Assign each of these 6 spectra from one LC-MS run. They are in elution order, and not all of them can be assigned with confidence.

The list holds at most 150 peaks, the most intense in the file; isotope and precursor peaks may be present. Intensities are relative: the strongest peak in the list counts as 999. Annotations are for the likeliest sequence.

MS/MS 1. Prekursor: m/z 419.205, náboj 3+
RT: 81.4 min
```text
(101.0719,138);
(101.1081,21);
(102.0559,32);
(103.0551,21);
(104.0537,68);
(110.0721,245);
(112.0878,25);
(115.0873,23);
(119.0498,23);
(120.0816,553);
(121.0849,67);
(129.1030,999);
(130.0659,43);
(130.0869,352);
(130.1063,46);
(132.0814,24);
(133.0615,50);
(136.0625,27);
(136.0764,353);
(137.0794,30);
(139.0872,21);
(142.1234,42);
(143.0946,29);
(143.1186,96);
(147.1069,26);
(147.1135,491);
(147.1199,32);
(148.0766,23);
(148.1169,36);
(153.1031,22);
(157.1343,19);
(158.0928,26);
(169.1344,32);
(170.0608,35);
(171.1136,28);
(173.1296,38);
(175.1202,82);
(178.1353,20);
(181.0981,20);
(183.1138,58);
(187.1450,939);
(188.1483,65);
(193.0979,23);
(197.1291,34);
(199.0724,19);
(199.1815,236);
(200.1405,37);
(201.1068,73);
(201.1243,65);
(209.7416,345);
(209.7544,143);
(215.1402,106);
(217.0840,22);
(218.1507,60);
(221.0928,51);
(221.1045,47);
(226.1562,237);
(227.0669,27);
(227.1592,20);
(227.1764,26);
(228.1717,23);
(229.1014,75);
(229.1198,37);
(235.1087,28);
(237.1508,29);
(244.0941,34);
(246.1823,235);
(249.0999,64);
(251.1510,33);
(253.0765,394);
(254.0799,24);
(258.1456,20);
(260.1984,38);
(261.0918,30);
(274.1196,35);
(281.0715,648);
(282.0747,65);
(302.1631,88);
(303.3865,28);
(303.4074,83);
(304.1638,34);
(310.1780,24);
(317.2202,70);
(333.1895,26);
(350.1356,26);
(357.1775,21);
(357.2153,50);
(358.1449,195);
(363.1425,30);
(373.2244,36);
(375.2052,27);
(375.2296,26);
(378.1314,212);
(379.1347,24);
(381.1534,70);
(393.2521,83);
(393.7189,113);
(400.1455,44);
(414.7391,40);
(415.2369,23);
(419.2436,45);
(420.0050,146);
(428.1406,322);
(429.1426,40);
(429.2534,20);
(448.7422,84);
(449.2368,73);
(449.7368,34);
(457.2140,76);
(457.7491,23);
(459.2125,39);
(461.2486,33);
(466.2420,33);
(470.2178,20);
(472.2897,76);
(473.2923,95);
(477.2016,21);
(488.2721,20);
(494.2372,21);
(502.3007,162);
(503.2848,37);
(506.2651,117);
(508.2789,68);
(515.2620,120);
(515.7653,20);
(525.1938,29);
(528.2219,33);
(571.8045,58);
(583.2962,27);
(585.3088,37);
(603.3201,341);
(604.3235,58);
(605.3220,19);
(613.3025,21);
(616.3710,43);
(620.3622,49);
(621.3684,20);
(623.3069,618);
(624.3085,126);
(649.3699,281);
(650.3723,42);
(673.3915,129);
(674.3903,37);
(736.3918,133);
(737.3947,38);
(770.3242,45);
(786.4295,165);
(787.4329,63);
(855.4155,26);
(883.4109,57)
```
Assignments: 147.1135 = y1 | 246.1823 = y2 | 375.2296 = y3 | 506.2651 = y4 | 603.3201 = y5 | 302.1631 = y5²⁺ | 414.7391 = y7²⁺ | 488.2721 = y8²⁺ | 281.0715 = b2 | 428.1406 = b3 | 525.1938 = b4 | 129.1030 = y1-H2O | 130.0869 = y1-NH3 | 228.1717 = y2-H2O | 357.2153 = y3-H2O | 585.3088 = y5-H2O | 253.0765 = a2 | 400.1455 = a3 | 358.1449 = internal PME | 373.2244 = internal FPK | 457.2140 = internal PMEV | 583.2962 = internal PKPME | 101.1081 = imm(K) | 102.0559 = imm(E) | 104.0537 = imm(M) | 110.0721 = imm(H) | 120.0816 = imm(F) | 121.0849 = imm(F) M+1 | 130.1063 = y1-H2O M+1 | 148.1169 = y1 M+1 | 254.0799 = a2 M+1 | 282.0747 = b2 M+1 | 415.2369 = y7²⁺ M+1 | 429.1426 = b3 M+1 | 604.3235 = y5 M+1 | 605.3220 = y5 M+2
Assignment: C[+39.9949]HFPKPMEVK
Reliability: 75%

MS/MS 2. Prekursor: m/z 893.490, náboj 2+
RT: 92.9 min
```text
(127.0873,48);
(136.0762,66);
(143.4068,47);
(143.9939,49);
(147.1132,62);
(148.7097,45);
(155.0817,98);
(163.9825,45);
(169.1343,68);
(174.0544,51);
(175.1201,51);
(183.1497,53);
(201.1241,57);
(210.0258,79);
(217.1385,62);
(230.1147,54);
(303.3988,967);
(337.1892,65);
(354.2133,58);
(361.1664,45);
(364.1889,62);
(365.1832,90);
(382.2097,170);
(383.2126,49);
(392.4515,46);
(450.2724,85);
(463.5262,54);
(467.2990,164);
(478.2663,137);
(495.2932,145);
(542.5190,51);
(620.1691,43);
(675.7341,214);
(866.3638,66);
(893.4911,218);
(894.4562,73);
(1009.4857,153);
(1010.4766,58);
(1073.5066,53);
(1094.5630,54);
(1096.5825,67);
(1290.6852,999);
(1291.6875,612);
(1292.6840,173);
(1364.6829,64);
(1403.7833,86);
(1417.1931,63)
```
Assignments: 175.1201 = y1 | 1094.5630 = y9 | 1290.6852 = y11 | 1403.7833 = y12 | 155.0817 = b2 | 382.2097 = b4 | 495.2932 = b5 | 365.1832 = b4-NH3 | 478.2663 = b5-NH3 | 127.0873 = a2 | 354.2133 = a4 | 467.2990 = a5 | 136.0762 = imm(Y) | 383.2126 = b4 M+1 | 1291.6875 = y11 M+1 | 1292.6840 = y11 M+2
Assignment: GPLNIPVSQVAYNKER via the M+1 peak
Reliability: 85%
Stretches of unproven order: G1-P2, L3-N4, P6-V7, S8-E15

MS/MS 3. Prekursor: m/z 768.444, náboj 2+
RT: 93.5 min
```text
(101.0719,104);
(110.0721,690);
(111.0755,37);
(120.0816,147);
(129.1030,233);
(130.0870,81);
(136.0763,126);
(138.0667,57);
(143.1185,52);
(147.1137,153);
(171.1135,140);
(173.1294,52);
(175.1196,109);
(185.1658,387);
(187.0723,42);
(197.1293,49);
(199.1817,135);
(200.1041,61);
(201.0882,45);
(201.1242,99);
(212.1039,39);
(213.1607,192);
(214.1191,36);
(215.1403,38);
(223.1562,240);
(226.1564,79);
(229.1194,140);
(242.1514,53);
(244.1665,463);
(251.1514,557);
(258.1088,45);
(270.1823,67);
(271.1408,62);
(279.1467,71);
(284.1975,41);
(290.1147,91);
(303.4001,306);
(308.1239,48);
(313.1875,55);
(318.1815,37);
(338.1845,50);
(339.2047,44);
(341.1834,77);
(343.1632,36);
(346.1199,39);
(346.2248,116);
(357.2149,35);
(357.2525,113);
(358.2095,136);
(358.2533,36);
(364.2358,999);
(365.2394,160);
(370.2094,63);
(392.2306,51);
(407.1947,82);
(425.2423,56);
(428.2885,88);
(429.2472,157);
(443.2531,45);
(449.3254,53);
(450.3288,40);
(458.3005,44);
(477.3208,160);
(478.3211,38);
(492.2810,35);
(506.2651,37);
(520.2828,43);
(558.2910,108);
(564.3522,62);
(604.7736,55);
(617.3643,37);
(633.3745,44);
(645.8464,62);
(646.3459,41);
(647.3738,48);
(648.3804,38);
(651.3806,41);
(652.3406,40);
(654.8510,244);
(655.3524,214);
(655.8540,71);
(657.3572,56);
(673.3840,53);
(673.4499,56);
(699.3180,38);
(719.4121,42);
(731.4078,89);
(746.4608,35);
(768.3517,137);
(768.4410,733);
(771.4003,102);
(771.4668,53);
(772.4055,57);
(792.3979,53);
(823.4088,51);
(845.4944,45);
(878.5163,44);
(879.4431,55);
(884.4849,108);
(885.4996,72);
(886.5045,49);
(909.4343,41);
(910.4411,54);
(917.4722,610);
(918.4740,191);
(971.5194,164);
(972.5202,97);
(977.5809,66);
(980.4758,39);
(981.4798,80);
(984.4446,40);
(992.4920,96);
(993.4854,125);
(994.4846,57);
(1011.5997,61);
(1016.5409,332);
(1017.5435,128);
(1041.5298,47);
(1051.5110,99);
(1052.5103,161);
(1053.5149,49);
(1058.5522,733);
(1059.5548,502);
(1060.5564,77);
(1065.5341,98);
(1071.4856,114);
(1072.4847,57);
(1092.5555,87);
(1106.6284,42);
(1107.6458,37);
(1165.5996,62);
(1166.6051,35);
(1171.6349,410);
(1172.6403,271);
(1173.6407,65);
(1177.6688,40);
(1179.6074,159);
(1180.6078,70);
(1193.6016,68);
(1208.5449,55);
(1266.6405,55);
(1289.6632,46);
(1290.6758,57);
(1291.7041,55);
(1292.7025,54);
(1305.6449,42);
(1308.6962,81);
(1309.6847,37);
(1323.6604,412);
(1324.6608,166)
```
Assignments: 147.1137 = y1 | 244.1665 = y2 | 358.2095 = y3 | 429.2472 = y4 | 558.2910 = y5 | 657.3572 = y6 | 771.4003 = y7 | 884.4849 = y8 | 971.5194 = y9 | 1058.5522 = y10 | 1171.6349 = y11 | 1308.6962 = y12 | 654.8510 = y12²⁺ | 364.2358 = b3 | 477.3208 = b4 | 564.3522 = b5 | 651.3806 = b6 | 878.5163 = b8 | 977.5809 = b9 | 1106.6284 = b10 | 1177.6688 = b11 | 1291.7041 = b12 | 129.1030 = y1-H2O | 130.0870 = y1-NH3 | 226.1564 = y2-H2O | 341.1834 = y3-NH3 | 1041.5298 = y10-NH3 | 1290.6758 = y12-H2O | 645.8464 = y12-H2O²⁺ | 346.2248 = b3-H2O | 633.3745 = b6-H2O | 746.4608 = b7-H2O | 199.1817 = a2 | 449.3254 = a4 | 173.1294 = internal LS-CO | 201.0882 = internal EA | 201.1242 = internal LS | 212.1039 = internal NP | 214.1191 = internal NV | 223.1562 = internal IH-CO | 229.1194 = internal VE | 251.1514 = internal IH | 338.1845 = internal HLS | 343.1632 = internal NVE | 110.0721 = imm(H) | 111.0755 = imm(H) M+1 | 365.2394 = b3 M+1 | 478.3211 = b4 M+1 | 646.3459 = y12-H2O²⁺ M+1 | 655.3524 = y12²⁺ M+1 | 655.8540 = y12²⁺ M+2 | 772.4055 = y7 M+1 | 972.5202 = y9 M+1 | 1059.5548 = y10 M+1 | 1060.5564 = y10 M+2 | 1172.6403 = y11 M+1 | 1173.6407 = y11 M+2 | 1292.7025 = b12 M+1
Assignment: LIHLSSLNVEANPK via the M+1 peak
Reliability: 90%
Stretches of unproven order: none

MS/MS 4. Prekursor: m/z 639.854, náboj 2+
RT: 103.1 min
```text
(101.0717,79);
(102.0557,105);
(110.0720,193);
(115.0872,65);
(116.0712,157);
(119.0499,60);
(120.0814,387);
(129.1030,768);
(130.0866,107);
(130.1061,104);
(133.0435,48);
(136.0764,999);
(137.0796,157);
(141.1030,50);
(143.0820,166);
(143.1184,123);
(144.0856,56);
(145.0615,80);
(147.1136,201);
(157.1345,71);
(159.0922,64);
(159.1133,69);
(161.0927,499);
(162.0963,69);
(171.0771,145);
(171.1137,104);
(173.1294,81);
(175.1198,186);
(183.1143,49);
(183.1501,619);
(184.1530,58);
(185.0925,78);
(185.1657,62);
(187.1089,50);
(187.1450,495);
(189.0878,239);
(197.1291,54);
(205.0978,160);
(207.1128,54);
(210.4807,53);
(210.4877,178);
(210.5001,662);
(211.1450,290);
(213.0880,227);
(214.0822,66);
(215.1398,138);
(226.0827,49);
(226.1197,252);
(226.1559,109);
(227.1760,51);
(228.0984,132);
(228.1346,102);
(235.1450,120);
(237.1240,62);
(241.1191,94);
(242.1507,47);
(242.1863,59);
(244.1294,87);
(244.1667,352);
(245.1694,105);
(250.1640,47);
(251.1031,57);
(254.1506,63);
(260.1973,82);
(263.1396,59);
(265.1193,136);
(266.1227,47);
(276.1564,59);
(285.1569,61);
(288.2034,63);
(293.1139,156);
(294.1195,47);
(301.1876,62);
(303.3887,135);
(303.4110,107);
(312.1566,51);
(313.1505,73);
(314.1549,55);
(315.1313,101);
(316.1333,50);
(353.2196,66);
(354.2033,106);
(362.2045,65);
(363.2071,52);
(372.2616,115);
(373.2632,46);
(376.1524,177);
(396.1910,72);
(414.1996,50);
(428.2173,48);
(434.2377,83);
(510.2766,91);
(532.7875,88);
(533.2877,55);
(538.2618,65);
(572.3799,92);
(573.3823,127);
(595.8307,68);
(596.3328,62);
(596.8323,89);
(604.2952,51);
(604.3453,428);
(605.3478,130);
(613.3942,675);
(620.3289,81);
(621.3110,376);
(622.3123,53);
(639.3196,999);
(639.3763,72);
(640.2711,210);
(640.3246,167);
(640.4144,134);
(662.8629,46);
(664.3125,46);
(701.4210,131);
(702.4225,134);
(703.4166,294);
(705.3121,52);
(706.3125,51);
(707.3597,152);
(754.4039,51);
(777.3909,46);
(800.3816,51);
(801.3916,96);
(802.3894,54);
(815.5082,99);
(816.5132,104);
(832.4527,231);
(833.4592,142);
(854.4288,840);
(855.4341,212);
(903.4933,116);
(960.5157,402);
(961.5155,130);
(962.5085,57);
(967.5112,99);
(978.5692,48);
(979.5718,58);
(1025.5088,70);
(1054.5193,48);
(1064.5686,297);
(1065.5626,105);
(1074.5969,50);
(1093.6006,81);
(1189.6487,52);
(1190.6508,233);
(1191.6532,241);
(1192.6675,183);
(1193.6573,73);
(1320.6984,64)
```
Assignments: 147.1136 = y1 | 276.1564 = y2 | 620.3289 = y6 | 707.3597 = y7 | 854.4288 = y8 | 967.5112 = y9 | 1064.5686 = y10 | 532.7875 = y10²⁺ | 215.1398 = b2 | 129.1030 = y1-H2O | 130.0866 = y1-NH3 | 197.1291 = b2-H2O | 187.1450 = a2 | 102.0557 = imm(E) | 120.0814 = imm(F) | 130.1061 = y1-H2O M+1 | 533.2877 = y10²⁺ M+1 | 855.4341 = y8 M+1 | 1065.5626 = y10 M+1
Assignment: TLPIFSGSTVEK
Reliability: 99%
Organism: Drosophila melanogaster
Stretches of unproven order: T1-L2, G7-V10

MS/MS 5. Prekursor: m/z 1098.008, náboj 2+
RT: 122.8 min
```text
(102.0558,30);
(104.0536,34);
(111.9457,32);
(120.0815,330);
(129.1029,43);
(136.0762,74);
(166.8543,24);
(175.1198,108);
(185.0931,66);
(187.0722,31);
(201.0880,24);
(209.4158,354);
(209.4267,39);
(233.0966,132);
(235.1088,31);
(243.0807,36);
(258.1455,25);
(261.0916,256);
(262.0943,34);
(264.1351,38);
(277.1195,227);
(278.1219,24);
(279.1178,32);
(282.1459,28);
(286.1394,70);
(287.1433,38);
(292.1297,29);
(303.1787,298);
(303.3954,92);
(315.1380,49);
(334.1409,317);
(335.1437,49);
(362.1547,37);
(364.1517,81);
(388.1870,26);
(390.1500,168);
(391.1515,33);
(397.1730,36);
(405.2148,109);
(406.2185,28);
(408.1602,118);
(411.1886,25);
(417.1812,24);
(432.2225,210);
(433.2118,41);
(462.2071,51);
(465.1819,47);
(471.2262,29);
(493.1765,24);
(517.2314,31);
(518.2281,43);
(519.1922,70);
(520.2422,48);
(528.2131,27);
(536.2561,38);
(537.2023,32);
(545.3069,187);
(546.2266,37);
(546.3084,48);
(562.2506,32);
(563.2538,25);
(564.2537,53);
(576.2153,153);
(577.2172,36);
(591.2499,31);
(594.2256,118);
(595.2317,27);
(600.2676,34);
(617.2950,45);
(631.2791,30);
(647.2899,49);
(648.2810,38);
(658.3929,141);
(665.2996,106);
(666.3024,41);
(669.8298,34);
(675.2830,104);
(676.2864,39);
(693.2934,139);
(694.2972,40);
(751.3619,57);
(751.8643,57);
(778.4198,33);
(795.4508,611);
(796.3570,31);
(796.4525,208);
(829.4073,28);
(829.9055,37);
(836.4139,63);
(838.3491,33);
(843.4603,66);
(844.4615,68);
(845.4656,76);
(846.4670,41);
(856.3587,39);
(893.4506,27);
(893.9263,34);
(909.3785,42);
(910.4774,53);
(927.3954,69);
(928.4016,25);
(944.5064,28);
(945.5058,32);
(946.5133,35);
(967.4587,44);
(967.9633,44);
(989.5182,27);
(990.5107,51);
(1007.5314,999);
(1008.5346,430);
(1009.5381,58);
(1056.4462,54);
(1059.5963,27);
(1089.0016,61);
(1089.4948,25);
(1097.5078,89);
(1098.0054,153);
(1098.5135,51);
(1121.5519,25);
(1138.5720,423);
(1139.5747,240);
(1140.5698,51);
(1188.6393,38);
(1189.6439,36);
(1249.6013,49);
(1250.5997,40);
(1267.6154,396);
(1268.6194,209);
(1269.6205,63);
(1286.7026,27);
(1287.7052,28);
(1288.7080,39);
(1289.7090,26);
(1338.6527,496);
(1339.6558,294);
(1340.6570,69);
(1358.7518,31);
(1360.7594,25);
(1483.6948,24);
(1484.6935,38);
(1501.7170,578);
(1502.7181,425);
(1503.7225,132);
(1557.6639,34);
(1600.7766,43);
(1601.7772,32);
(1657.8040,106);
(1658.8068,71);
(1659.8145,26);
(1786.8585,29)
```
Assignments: 175.1198 = y1 | 303.1787 = y2 | 432.2225 = y3 | 545.3069 = y4 | 658.3929 = y5 | 795.4508 = y6 | 910.4774 = y7 | 1007.5314 = y8 | 1138.5720 = y9 | 1267.6154 = y10 | 1338.6527 = y11 | 669.8298 = y11²⁺ | 1501.7170 = y12 | 751.3619 = y12²⁺ | 1600.7766 = y13 | 1657.8040 = y14 | 829.4073 = y14²⁺ | 1786.8585 = y15 | 893.9263 = y15²⁺ | 967.4587 = y16²⁺ | 261.0916 = b2 | 408.1602 = b3 | 537.2023 = b4 | 594.2256 = b5 | 693.2934 = b6 | 856.3587 = b7 | 927.3954 = b8 | 1056.4462 = b9 | 778.4198 = y6-NH3 | 893.4506 = y7-NH3 | 989.5182 = y8-H2O | 990.5107 = y8-NH3 | 1121.5519 = y9-NH3 | 1249.6013 = y10-H2O | 1483.6948 = y12-H2O | 1484.6935 = y12-NH3 | 243.0807 = b2-H2O | 390.1500 = b3-H2O | 519.1922 = b4-H2O | 576.2153 = b5-H2O | 675.2830 = b6-H2O | 838.3491 = b7-H2O | 909.3785 = b8-H2O | 102.0558 = a1 | 233.0966 = a2 | 665.2996 = a6 | 1089.0016 = precursor-NH3²⁺ | 1097.5078 = precursor²⁺ | 187.0722 = internal EG | 201.0880 = internal AE | 235.1088 = internal YA | 277.1195 = internal FE | 279.1178 = internal MF | 286.1394 = internal EGV | 334.1409 = internal FEG | 364.1517 = internal YAE | 433.2118 = internal FEGV | 465.1819 = internal MFEG | 104.0536 = imm(M) | 120.0815 = imm(F) | 136.0762 = imm(Y) | 262.0943 = b2 M+1 | 278.1219 = internal FE M+1 | 335.1437 = internal FEG M+1 | 391.1515 = b3-H2O M+1 | 546.3084 = y4 M+1 | 577.2172 = b5-H2O M+1 | 595.2317 = b5 M+1 | 666.3024 = a6 M+1 | 676.2864 = b6-H2O M+1 | 694.2972 = b6 M+1 | 751.8643 = y12²⁺ M+1 | 796.4525 = y6 M+1 | 829.9055 = y14²⁺ M+1 | 928.4016 = b8 M+1 | 967.9633 = y16²⁺ M+1 | 1008.5346 = y8 M+1 | 1009.5381 = y8 M+2 | 1089.4948 = precursor-NH3²⁺ M+1 | 1098.0054 = precursor²⁺ M+1 | 1098.5135 = precursor²⁺ M+2 | 1139.5747 = y9 M+1 | 1140.5698 = y9 M+2 | 1250.5997 = y10-H2O M+1 | 1268.6194 = y10 M+1 | 1269.6205 = y10 M+2 | 1339.6558 = y11 M+1 | 1340.6570 = y11 M+2 | 1502.7181 = y12 M+1 | 1503.7225 = y12 M+2 | 1601.7772 = y13 M+1 | 1658.8068 = y14 M+1 | 1659.8145 = y14 M+2
Assignment: EMFEGVYAEMPDHLIEQR via the M+1 peak
Reliability: 99%
Organism: Drosophila melanogaster
Stretches of unproven order: E1-M2

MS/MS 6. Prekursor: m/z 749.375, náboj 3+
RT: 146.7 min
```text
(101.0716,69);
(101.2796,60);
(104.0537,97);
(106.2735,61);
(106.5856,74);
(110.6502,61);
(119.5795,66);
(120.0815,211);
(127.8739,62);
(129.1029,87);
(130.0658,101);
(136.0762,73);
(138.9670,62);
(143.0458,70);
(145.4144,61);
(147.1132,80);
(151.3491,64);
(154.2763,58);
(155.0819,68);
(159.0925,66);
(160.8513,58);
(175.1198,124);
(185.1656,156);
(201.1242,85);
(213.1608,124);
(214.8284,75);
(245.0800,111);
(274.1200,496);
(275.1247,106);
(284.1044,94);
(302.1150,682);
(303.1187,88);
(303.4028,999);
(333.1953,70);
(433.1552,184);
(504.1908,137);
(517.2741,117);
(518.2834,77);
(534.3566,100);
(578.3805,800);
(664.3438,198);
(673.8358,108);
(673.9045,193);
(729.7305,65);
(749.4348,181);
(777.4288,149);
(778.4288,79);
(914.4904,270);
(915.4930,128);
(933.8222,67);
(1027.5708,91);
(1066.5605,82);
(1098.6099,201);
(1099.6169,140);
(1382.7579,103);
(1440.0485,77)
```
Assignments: 175.1198 = y1 | 517.2741 = y5 | 664.3438 = y6 | 777.4288 = y7 | 914.4904 = y8 | 1027.5708 = y9 | 1098.6099 = y10 | 1382.7579 = y13 | 302.1150 = b2 | 433.1552 = b3 | 504.1908 = b4 | 284.1044 = b2-H2O | 274.1200 = a2 | 104.0537 = imm(M) | 120.0815 = imm(F) | 159.0925 = imm(W) | 275.1247 = a2 M+1 | 303.1187 = b2 M+1 | 778.4288 = y7 M+1 | 915.4930 = y8 M+1 | 1099.6169 = y10 M+1
Assignment: DWMAMDLGNIALHIFSPSAR via the M+1 peak
Reliability: 99%
Organism: Drosophila melanogaster
Stretches of unproven order: D1-W2, M5-L7, G8-I10, S16-A19

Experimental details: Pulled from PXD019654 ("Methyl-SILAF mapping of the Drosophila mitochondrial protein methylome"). Sample: Drosophila melanogaster. Protein cleavage by trypsin. Dissociation method: HCD.